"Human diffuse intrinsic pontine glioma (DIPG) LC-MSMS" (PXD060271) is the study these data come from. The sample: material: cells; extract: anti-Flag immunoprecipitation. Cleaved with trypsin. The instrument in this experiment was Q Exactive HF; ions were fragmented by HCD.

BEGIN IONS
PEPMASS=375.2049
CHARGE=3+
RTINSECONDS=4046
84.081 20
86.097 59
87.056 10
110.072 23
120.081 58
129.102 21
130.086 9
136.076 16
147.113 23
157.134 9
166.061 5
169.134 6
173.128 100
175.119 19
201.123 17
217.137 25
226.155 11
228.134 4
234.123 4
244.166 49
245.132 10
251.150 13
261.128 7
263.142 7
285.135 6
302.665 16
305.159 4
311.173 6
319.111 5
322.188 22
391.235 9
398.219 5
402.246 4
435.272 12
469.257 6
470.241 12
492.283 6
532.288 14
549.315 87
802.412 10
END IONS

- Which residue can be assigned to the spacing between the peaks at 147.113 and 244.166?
  The gap comes to 97.053. The residue that fits is proline (P), residue mass 97.053.

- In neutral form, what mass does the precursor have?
  It is 1122.593 Da, since (m/z − 1.00728) × 3 gives that value.

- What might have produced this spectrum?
  ALHFYTFPK, probability 99%

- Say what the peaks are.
  - y1, 147.11
- y2, 244.17
- y3, 391.24
- y4, 492.28
- y6, 802.41
- y7²⁺, 470.24
- b3, 322.19
- b4, 469.26
- y1-H2O, 129.10
- y1-NH3, 130.09
- y2-H2O, 226.16
- a2, 157.13
- int. LH, 251.15
- int. HF, 285.14
- int. LHF, 398.22
- immonium K-NH3, 84.08
- immonium L/I, 86.10
- immonium H, 110.07
- immonium F, 120.08
- immonium Y, 136.08

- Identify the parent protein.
  THAP domain-containing protein 11 (THAP11, Q96EK4), residues 20 to 28.

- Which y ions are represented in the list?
  y1, y2, y3, y4, y6 and y7.